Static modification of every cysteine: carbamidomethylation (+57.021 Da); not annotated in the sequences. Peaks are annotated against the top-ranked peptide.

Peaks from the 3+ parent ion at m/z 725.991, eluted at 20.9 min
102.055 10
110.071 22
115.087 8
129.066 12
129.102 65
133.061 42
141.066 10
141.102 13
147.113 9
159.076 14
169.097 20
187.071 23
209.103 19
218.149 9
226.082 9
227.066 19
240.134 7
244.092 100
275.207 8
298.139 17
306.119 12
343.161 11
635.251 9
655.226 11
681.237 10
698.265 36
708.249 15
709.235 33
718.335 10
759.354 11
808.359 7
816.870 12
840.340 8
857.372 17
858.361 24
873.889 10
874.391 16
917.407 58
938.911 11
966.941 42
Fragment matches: 147.113 y1 +K; 275.207 y2 +K; 759.354 y13^2+; 816.870 y14^2+ +D; 873.889 y15^2+ +N; 917.407 y16^2+ +S; 966.941 y17^2+ +V; 244.092 b2 +DQ; 343.161 b3 +V; 129.102 y1-H2O; 808.359 y14-NH3^2+; 226.082 b2-H2O; 227.066 b2-NH3; 102.055 Imm-E; 874.391 y15^2+ 13C
Leading candidate: DQVSNDDRPEGSVEDEEKK
Estimated confidence: 0.90
Lower-ranked matches: -
PTMs: none | Calculated mass: 2174.9564 Da | Matched intensity: 49% | Species: Homo sapiens | Measured neutral mass: 2174.951 Da

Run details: Sample source (organism): Homo sapiens. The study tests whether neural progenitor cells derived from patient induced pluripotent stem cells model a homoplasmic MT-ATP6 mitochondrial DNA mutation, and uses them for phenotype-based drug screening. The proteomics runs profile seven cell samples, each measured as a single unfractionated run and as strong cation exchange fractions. Recorded for this sample: method: strong cation exchange fractionation; extract: strong cation exchange peptide fraction; fraction: SCX fraction 3. Precursors were fragmented using HCD.